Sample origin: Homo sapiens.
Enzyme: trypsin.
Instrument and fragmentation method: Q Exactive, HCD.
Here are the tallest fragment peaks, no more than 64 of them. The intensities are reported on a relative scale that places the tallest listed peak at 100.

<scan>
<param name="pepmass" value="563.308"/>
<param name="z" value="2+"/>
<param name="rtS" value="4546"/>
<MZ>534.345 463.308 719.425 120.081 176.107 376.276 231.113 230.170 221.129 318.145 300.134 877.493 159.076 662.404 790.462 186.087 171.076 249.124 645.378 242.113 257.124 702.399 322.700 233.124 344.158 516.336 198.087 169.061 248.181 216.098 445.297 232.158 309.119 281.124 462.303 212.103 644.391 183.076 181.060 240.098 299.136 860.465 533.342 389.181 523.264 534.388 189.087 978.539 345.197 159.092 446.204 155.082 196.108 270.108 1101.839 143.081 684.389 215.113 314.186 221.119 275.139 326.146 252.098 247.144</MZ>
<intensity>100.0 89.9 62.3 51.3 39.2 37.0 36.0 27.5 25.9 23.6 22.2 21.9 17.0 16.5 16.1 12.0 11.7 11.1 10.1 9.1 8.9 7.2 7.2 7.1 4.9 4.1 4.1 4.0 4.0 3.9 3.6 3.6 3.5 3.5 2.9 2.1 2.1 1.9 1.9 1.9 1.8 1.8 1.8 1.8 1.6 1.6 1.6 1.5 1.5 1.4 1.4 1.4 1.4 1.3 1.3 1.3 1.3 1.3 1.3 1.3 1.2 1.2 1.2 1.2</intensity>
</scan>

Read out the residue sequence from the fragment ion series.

From precursor m/z 563.308 and charge 2+, the neutral mass comes to 1124.601 Da.

Reading from the C-terminal end, the y series starts at water plus a proton (19.018):
y1 376.276: +357.258 = K(+229.16)
y2 463.308: +87.032 = S
y3 534.345: +71.037 = A
y4 662.404: +128.059 = Q
y5 719.425: +57.021 = G
y6 790.462: +71.037 = A
y7 877.493: +87.031 = S
y8 978.539: +101.046 = T
From the last y ion up to MH+: 147.07 = F

Assigned peptide FTSAGQASK[+229.1629], theoretical mass 1124.603 Da.

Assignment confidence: 99%
Ion assignments: 376.276 = y1+ | 463.308 = y2+ | 534.345 = y3+ | 662.404 = y4+ | 719.425 = y5+ | 790.462 = y6+ | 877.493 = y7+ | 978.539 = y8+ | 249.124 = b2+ | 445.297 = y2-H2O+ | 516.336 = y3-H2O+ | 644.391 = y4-H2O+ | 645.378 = y4-NH3+ | 322.700 = y4-H2O++ | 702.399 = y5-NH3+ | 860.465 = y7-NH3+ | 231.113 = b2-H2O+ | 318.145 = b3-H2O+ | 389.181 = b4-H2O+ | 446.204 = b5-H2O+ | 221.129 = a2+ | 159.076 = int(SA) | 171.076 = int(TS-H2O) | 186.087 = int(GQ) | 189.087 = int(TS) | 198.087 = int(SAG-H2O) | 216.098 = int(SAG) | 257.124 = int(AGQ) | 344.158 = int(SAGQ) | 120.081 = imm(F) | 230.170 = whole tag